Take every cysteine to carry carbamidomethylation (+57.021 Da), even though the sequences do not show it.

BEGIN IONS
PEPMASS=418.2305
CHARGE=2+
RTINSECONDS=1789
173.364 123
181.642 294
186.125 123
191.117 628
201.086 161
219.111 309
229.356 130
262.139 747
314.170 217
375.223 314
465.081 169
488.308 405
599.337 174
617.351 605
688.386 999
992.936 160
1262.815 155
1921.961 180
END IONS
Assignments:
262.139: y2 +DK
375.223: y3 +L
488.308: y4 +L
617.351: y5 +E
688.386: y6 +A
219.111: b2 +FA
599.337: y5-H2O
191.117: a2
201.086: int. AE
314.170: int. AEL
Candidates, best first:
1. FAELLDK | high, 99%
PTMs: none
Theoretical neutral mass: 834.4487 Da
Matched intensity: 77%
Species: Saccharomyces cerevisiae
Precursor neutral mass: 834.446 Da
Specificity: one end was not made by the enzyme
Order taken from the database: D6-K7

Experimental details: Organism(s): Saccharomyces cerevisiae. Experimental condition: strain: BY4741; material: isolated vacuoles; genotype: wild type; time: stationary phase. The digestion used trypsin. Which instrument and fragmentation? Orbitrap Eclipse and HCD.